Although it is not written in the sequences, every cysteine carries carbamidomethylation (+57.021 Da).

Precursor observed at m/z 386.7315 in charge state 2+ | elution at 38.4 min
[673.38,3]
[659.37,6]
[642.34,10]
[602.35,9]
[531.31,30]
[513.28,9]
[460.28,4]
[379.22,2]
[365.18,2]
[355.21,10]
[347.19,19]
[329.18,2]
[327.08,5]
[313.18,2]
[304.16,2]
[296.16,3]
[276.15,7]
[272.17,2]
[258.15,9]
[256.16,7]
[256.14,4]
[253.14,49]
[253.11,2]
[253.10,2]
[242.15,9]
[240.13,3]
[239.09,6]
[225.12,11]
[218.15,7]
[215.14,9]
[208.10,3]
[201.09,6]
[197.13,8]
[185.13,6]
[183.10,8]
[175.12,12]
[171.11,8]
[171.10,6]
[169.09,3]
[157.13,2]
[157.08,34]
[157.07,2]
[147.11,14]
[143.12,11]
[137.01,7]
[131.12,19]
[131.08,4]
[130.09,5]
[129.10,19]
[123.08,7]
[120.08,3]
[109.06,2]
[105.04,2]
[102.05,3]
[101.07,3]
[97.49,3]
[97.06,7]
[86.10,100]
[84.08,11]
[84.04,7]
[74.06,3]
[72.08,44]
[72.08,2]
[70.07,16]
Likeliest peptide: LQAIAEK, 90%
Bond coverage: 6 of 6 | Measured neutral mass: 771.448 Da | Order not fixed by the main ion series: none
Explained peaks: 84.04 Imm-E-18 | 84.08 Imm-K-17 | 86.10 Imm-L/I | 101.07 Imm-Q | 102.05 Imm-E | 129.10 y1-18 | 130.09 y1-17 | 147.11 y1 | 225.12 b2-17 | 242.15 b2 | 256.16 AIA internal | 258.15 y2-18 | 276.15 y2 | 296.16 b3-17 | 313.18 b3 | 329.18 y3-18 | 347.19 y3 | 460.28 y4 | 531.31 y5 | 642.34 y6-17 | 659.37 y6

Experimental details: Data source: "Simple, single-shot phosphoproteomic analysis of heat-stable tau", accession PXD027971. The study covers Macaca mulatta and Rattus norvegicus. Conditions of this sample: material: dorsolateral prefrontal cortex; time: 7 years of age; age group: young; extract: heat-stable fraction, total lysate (unenriched). The sample was digested using trypsin. Run on Q Exactive.